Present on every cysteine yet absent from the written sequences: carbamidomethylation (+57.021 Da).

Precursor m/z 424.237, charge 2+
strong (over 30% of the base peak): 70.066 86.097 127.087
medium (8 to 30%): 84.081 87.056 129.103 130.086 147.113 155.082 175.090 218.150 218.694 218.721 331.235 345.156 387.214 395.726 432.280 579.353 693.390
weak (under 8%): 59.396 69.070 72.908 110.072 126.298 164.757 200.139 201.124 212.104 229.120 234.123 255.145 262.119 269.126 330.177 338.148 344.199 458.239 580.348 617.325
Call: GPNFTIAK (0.99)
Calculated mass: 846.4600 Da
Intensity explained: 82%
Neutral mass: 846.459 Da
Residues whose order the peaks leave open: none
Peak identities: y1 at 147.113, y2 at 218.150, y3 at 331.235, y4 at 432.280, y5 at 579.353, y6 at 693.390, y7(2+) at 395.726, b2 at 155.082, b3 at 269.126, y1-H2O at 129.103, y1-NH3 at 130.086, y2-H2O at 200.139, y2-NH3 at 201.124, y7-NH3(2+) at 387.214, a2 at 127.087, int PN at 212.104, int NF-CO at 234.123, int NF at 262.119, Imm-P at 70.066, Imm-K-NH3 at 84.081, Imm-L/I at 86.097, Imm-N at 87.056

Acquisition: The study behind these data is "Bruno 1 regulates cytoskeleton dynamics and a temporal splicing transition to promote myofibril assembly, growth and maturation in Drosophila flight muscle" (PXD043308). The sample was prepared from Drosophila melanogaster. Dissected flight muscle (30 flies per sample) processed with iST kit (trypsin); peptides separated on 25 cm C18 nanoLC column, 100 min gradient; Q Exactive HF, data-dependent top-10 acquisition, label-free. Experimental condition: material: flight muscle. Enzyme: trypsin. Instrument used: Q Exactive HF. Fragmentation used: HCD.